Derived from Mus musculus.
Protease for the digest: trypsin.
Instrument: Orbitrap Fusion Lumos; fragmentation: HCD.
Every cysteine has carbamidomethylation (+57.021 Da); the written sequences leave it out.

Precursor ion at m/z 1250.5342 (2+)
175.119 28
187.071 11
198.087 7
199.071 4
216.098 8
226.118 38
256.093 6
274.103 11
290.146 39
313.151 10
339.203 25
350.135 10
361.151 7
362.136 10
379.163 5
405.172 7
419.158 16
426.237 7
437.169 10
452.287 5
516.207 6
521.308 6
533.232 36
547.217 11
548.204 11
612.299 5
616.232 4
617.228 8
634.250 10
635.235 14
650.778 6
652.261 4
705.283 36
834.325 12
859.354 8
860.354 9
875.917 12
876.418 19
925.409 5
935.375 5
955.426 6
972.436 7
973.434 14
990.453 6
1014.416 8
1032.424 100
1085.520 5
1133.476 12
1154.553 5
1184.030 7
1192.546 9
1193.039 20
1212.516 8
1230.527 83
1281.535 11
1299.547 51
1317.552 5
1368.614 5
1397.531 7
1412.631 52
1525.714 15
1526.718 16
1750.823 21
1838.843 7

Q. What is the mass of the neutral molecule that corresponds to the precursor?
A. A neutral mass of 2499.054 Da follows from (m/z − 1.00728) × 2.

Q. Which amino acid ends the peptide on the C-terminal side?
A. Arginine, R.

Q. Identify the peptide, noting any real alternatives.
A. QSYGESPQLLS(ph)PTPTEGDQDDR (99%)

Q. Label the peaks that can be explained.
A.
* 175.119 = y1
* 187.071 = internal GE
* 198.087 = b2-H2O
* 199.071 = b2-NH3
* 216.098 = b2
* 226.118 = internal PQ
* 256.093 = internal GES-H2O
* 274.103 = internal GES
* 290.146 = y2
* 313.151 = internal SPQ
* 339.203 = internal PQL
* 350.135 = internal YGE
* 361.151 = b3-H2O
* 362.136 = b3-NH3
* 379.163 = b3
* 405.172 = y3
* 419.158 = b4-NH3
* 426.237 = internal SPQL
* 437.169 = internal SYGE
* 452.287 = internal PQLL
* 516.207 = y4-NH3
* 533.232 = y4
* 547.217 = b5-H2O
* 548.204 = b5-NH3
* 634.250 = b6-H2O
* 635.235 = b6-NH3
* 652.261 = b6
* 705.283 = y6
* 834.325 = y7
* 859.354 = b8-H2O
* 860.354 = b8-NH3
* 875.917 = y16-H3PO4(2+)
* 876.418 = y16-H3PO4(2+) isotope
* 935.375 = y8
* 972.436 = b9-H2O
* 973.434 = b9-NH3
* 990.453 = b9
* 1014.416 = y9-H2O
* 1032.424 = y9
* 1085.520 = b10-H2O
* 1133.476 = y10
* 1212.516 = y11-H2O
* 1230.527 = y11
* 1299.547 = y12-H3PO4
* 1397.531 = y12
* 1412.631 = y13-H3PO4
* 1525.714 = y14-H3PO4
* 1526.718 = y14-H3PO4 isotope
* 1750.823 = y16-H3PO4

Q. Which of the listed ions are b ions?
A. b2, b3, b6 and b9.

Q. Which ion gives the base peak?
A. The identity of the m/z 1032.424 peak is y9: the last 9 residues (PTEGDQDDR), charge 1+.

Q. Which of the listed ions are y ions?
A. y1, y2, y3, y4, y6, y7, y8, y9, y10, y11 and y12.